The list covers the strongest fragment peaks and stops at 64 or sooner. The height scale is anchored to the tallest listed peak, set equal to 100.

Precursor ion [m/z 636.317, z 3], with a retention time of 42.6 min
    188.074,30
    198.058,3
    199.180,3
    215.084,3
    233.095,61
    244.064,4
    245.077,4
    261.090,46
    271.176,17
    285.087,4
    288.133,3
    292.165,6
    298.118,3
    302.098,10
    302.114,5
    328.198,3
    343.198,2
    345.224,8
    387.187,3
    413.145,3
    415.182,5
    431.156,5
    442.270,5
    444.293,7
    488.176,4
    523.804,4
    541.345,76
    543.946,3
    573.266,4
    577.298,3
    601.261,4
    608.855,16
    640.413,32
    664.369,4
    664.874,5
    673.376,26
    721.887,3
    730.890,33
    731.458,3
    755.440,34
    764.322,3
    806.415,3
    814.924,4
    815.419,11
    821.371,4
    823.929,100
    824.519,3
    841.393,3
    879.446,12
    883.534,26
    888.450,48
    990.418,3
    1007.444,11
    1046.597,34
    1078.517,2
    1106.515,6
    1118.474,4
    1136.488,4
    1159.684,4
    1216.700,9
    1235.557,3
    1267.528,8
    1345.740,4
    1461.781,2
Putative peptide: MEWDEGLYKDVPVGIR
Posterior probability: 0.99
Modifications: none
Formula: C86H131N21O26S
Calculated monoisotopic mass: 1905.9295 Da
Matched intensity: 85%
Taxon: Chaetomium thermophilum
Neutral mass: 1905.929 Da
Peak identities: 233.095 a2, 245.077 int DE, 261.090 b2, 271.176 y5²⁺, 292.165 int YK, 302.098 int DEG, 302.114 int WD, 328.198 y3-NH3, 343.198 int KDV, 345.224 y3, 413.145 int EWD-H2O, 415.182 int DEGL, 431.156 int EWD, 442.270 y8²⁺, 444.293 y4, 488.176 int WDEG, 523.804 y9²⁺, 541.345 y5, 608.855 y11²⁺, 640.413 y6, 664.369 y12-H2O²⁺, 664.874 y12-H2O²⁺+i, 673.376 y12²⁺, 721.887 y13-H2O²⁺, 730.890 y13²⁺, 755.440 y7, 814.924 y14-H2O²⁺, 815.419 y14-NH3²⁺, 823.929 y14²⁺, 879.446 y15-H2O²⁺, 883.534 y8, 888.450 y15²⁺, 1046.597 y9, 1159.684 y10, 1216.700 y11, 1267.528 b10, 1345.740 y12

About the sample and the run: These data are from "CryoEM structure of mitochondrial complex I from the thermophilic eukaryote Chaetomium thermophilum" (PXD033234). Organism of origin: Thermochaetoides thermophila. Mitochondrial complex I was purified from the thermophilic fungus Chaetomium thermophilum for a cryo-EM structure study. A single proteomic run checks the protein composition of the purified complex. The sample: material: purified mitochondrial complex I. Proteolysis was carried out with trypsin. Fragment spectra were generated by HCD and measured on Orbitrap Fusion Lumos.